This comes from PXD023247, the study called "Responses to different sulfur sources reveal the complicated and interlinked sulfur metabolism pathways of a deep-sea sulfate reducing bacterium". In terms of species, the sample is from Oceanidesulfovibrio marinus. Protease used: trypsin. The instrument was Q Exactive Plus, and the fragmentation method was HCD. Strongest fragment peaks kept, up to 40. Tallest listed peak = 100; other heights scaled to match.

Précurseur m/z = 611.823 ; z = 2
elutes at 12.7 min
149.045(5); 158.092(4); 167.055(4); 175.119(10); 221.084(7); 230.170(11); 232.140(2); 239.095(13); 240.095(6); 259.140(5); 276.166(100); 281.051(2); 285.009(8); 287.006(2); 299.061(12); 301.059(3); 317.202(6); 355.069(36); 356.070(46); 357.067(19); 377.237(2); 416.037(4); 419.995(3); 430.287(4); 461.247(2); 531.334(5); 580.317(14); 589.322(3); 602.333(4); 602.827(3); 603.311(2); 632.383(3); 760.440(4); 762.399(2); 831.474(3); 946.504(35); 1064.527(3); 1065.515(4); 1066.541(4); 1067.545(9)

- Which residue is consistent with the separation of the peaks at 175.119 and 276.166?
  For a gap of 101.047, the match is threonine (T), with residue mass 101.048.

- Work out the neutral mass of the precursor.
  1221.631 Da, from (m/z − 1.00728) × 2.

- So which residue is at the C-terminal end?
  It is arginine (R).

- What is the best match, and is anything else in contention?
  - [TMT6plex]-FQQEANTR	good, 95%

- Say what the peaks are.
  175.119 y1; 276.166 y2; 461.247 y4; 377.237 b1; 762.399 b4; 158.092 y1-NH3; 259.140 y2-NH3; 603.311 prec-NH3^2; 230.170 cleaved tag

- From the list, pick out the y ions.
  y1, y2 and y4.

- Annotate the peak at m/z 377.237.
  m/z 377.237: b1, the first residue (F), charge 1+.